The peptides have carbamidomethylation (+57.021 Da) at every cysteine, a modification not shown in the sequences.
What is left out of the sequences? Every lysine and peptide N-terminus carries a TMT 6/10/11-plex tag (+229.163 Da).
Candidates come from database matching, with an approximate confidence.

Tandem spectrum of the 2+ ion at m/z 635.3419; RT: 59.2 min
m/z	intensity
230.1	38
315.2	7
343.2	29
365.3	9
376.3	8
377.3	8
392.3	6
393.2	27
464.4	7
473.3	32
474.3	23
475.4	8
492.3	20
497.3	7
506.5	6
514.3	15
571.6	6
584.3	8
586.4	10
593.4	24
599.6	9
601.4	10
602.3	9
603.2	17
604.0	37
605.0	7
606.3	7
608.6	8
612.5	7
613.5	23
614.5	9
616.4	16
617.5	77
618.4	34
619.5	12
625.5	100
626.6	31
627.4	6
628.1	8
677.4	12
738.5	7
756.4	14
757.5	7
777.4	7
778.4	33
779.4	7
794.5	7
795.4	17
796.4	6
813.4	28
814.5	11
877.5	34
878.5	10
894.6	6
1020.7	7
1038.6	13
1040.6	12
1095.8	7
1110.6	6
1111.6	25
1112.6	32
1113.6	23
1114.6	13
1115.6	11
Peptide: YVTYGPQGR (confidence 99%)
Modifications: only the fixed ones
Formula: C55[13C]4H89N14[15N]O16
Calculated mass: 1268.6716 Da
Mass error: -1.9 ppm
Intensity explained: 31%
Bonds covered: 6 of 8
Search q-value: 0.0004
Stretches of unproven order: P6-Q7, G8-R9
Labelled peaks: y8 877.5; y7 778.4; y3-NH3 343.2; b5 813.4; b1 393.2; b3 593.4; b2 492.3; b5-H2O 795.4; y5 514.3; b4 756.4; b7 1038.6; y6 677.4; b5+i 814.5; y8+i 878.5; a1 365.3; y7+i 779.4; b4+i 757.5; b7-H2O 1020.7; b4-H2O 738.5; a2 464.4; y5-NH3 497.3

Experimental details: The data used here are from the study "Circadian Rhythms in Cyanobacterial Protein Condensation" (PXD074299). Sample: Synechococcus elongatus PCC 7942 = FACHB-805. Experimental condition: strain: PCC 7942; time: dusk; extract: insoluble pellet fraction. The protease used was trypsin. Fragmentation: CID; instrument: Orbitrap Fusion Lumos. Low-resolution MS/MS; allow 0.5 m/z on fragment masses.